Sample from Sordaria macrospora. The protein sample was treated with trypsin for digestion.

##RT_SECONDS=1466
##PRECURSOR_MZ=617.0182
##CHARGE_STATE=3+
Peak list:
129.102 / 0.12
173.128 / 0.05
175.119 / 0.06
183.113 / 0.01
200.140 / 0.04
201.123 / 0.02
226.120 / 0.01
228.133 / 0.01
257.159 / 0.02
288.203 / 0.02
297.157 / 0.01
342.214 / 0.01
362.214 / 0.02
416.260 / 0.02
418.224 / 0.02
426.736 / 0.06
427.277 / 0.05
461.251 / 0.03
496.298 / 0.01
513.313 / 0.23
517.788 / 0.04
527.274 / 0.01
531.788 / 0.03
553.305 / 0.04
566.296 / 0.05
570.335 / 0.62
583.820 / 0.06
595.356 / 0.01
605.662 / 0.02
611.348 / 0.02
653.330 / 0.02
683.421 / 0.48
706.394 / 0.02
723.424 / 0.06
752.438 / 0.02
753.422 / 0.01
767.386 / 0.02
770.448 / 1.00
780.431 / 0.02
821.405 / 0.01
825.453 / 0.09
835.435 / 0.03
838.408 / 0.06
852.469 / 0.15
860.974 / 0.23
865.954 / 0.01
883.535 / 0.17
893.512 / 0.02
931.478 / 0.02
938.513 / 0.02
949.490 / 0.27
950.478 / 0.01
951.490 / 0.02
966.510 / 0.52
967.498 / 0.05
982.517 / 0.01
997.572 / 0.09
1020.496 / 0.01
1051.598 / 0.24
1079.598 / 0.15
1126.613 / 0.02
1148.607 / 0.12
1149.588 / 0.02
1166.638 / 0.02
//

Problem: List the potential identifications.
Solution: KAARPAQENISLGPQIR (99%)

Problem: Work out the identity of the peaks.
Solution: int IS-CO = 173.128, y1 = 175.119, b2-NH3 = 183.113, b2 = 200.140, int IS = 201.123, int PQ = 226.120, int NI = 228.133, y4++ = 257.159, y2 = 288.203, int PAQ = 297.157, y6++ = 342.214, b7++ = 362.214, y3 = 416.260, b8-NH3++ = 418.224, b8++ = 426.736, b4 = 427.277, y4 = 513.313, b10-NH3++ = 531.788, y5-NH3 = 553.305, y5 = 570.335, b11++ = 583.820, b6 = 595.356, precursor-NH3+++ = 611.348, y6 = 683.421, b7-NH3 = 706.394, b7 = 723.424, y7-H2O = 752.438, y7-NH3 = 753.422, y7 = 770.448, y15++ = 825.453, b8-NH3 = 835.435, b8 = 852.469, y16++ = 860.974, y8 = 883.535, a9 = 938.513, b9-NH3 = 949.490, b9 = 966.510, y9 = 997.572, a10 = 1051.598, b10 = 1079.598, y10 = 1126.613, b11-H2O = 1148.607, b11-NH3 = 1149.588, b11 = 1166.638

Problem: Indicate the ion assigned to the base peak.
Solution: The annotation at m/z 770.448 is y7, which stands for the last 7 residues (SLGPQIR), charge 1+.

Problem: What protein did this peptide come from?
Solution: 40S ribosomal protein S14 (SMACR_02109, A0A8S8ZK84), residues 5 to 21.

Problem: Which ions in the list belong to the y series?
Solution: y1, y2, y3, y4, y5, y6, y7, y8, y9, y10, y15 and y16.